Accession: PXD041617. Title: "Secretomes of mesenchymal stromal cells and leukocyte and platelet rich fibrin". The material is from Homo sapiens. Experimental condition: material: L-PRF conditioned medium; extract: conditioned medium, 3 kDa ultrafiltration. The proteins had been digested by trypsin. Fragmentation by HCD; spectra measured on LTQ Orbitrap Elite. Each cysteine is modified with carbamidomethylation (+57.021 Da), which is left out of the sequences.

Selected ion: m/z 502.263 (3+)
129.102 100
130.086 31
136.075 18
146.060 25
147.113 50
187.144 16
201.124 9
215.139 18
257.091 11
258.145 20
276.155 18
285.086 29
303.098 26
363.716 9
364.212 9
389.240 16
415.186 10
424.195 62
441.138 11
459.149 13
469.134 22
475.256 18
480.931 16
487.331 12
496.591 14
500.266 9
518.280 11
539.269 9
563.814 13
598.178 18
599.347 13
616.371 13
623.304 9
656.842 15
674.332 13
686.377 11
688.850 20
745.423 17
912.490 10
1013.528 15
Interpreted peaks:
* 147.113 = y1 +K
* 539.269 = y10(2+)
* 688.850 = y13(2+) +GEI
* 129.102 = y1-H2O
* 130.086 = y1-NH3
* 674.332 = y6-NH3
* 912.490 = y9-CH4SO
* 656.842 = y13-CH4SO(2+)
* 480.931 = parent-CH4SO(3+)
* 496.591 = parent-NH3(3+)
First choice: KGEITGEVRM(+15.99)PSGK (unlikely, 35%)